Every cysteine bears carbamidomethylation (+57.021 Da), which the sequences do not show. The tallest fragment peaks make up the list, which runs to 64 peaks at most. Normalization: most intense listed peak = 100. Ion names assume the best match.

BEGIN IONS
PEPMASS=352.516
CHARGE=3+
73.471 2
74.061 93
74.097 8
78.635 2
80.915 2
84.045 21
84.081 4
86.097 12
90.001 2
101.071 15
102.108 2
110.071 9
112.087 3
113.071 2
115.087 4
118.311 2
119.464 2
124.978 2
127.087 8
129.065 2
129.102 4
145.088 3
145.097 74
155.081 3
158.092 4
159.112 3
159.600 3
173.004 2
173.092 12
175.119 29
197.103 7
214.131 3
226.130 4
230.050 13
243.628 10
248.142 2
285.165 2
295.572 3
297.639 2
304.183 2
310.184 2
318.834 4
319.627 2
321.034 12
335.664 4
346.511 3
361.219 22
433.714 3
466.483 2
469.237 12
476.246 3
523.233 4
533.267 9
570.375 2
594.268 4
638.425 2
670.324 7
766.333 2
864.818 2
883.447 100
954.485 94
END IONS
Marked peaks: 883.447 [y8] | 954.485 [y9] | 74.061 [a1] | 145.097 [a2] | 175.119 [y1] | 361.219 [y3] | 101.071 [int(AG-CO)] | 469.237 [y9-NH3^2] | 173.092 [b2] | 533.267 [y5] | 110.071 [immonium H] | 670.324 [y6] | 158.092 [y1-NH3] | 335.664 [y6^2] | 318.834 [y9^3] | 433.714 [y8-NH3^2] | 346.511 [parent-H2O^3] | 155.081 [b2-H2O] | 112.087 [immonium R-NH3] | 214.131 [int(GR)] | 476.246 [y4] | 285.165 [int(AGR)] | 129.065 [int(AG)]
Match: TAGRHGDSVR, 99%
Matched intensity: 75% | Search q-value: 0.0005 | Taxon: Homo sapiens | Observed mass: 1054.526 Da

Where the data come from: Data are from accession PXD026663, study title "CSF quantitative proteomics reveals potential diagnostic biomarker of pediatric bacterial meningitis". Sample from Homo sapiens. For digestion, trypsin was used. The experiment used Q Exactive as its mass spectrometer. The peak lists were processed by MaxQuant, which moves fragments of known charge to their 1+ m/z.